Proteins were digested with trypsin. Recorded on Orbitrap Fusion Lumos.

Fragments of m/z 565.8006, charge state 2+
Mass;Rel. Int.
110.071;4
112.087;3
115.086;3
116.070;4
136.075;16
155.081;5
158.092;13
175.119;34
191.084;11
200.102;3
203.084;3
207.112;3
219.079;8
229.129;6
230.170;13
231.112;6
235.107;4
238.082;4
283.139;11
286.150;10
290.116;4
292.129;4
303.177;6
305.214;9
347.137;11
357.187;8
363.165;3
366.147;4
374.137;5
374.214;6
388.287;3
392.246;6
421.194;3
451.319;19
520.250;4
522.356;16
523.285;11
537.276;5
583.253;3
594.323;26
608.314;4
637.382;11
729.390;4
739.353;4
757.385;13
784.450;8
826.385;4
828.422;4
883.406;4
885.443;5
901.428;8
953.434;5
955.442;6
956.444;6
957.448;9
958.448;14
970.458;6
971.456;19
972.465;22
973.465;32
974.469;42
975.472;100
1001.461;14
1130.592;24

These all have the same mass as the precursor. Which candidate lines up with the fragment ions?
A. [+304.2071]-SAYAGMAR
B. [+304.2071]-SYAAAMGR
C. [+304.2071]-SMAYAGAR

C = [+304.2071]-SMAYAGAR. Series b and y, matched ions: 4 for A, 3 for B and 12 for C.

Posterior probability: 99%
Peak assignments: {"imm(R-NH3)": 112.087, "imm(Y)": 136.075, "y(1)-NH3": 158.092, "y(1)": 175.119, "internal AGA": 200.102, "y(2)-NH3": 229.129, "y(3)-NH3": 286.150, "internal YAG": 292.129, "y(3)": 303.177, "intact tag": 305.214, "y(4)-NH3": 357.187, "internal AYAG": 363.165, "internal MAY": 366.147, "y(4)": 374.214, "b(1)": 392.246, "y(5)-NH3": 520.250, "b(2)": 523.285, "y(5)": 537.276, "b(3)": 594.323, "y(6)": 608.314, "a(4)": 729.390, "y(7)": 739.353, "b(4)": 757.385, "b(5)": 828.422, "b(6)": 885.443, "prec": 1130.592}